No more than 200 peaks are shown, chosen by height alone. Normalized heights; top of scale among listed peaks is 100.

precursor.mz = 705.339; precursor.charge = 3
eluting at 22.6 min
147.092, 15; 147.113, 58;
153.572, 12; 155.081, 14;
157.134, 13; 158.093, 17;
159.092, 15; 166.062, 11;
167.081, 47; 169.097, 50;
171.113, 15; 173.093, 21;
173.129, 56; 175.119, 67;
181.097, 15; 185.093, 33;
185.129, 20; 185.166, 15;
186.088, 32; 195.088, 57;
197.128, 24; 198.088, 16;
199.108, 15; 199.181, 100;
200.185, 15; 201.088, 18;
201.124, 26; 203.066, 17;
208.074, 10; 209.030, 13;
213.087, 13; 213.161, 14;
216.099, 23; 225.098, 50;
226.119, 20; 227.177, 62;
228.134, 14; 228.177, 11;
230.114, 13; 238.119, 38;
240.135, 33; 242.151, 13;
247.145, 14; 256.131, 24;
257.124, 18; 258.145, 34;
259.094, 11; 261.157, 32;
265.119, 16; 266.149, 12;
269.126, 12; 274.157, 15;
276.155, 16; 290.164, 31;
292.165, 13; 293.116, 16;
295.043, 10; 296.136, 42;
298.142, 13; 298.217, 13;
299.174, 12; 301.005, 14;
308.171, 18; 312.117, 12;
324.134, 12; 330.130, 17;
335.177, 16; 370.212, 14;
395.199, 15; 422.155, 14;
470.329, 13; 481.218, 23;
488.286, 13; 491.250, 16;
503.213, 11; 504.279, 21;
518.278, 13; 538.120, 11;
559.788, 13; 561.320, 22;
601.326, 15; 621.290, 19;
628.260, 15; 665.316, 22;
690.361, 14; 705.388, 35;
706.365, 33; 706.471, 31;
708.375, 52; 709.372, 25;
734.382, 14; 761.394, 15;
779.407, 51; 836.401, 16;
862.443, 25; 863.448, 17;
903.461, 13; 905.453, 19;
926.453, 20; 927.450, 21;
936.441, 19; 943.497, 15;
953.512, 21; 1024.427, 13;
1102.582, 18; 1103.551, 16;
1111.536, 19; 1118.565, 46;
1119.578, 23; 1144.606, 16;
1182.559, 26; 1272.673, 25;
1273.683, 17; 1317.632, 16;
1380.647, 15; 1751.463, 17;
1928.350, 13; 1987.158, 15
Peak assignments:
ion	m/z
y1	147.113
y2	276.155
y4	518.278
y5	665.316
y12	1380.647
b2	292.165
b5	621.290
b6	734.382
b8	936.441
y2-18	258.145
b2-18	274.157
Proposed peptide: KYEEALSDAENAKM[Oxidation]ELEK
Match confidence: 90%
Modifications: oxidation on M14
Molecular formula: C89H144N22O35S
Calculated mass: 2112.9885 Da
Backbone bonds with an ion: 8 of 17
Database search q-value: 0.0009
Observed mass: 2112.995 Da
Stretches of unproven order: K1-Y2, E3-A5, S7-D8, A9-K13, E15-L16

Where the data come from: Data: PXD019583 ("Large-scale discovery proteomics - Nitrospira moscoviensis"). The sample was taken from Nitrospira moscoviensis. Conditions of this sample: strain: M-1; genome: NZ_CP011801.1; material: cells; medium: NOB mineral salts medium with nitrite; setting: membrane bioreactor, steady state; extract: membrane protein fraction (DDM solubilised). The digesting enzyme was trypsin. For these measurements the instrument was Q Exactive.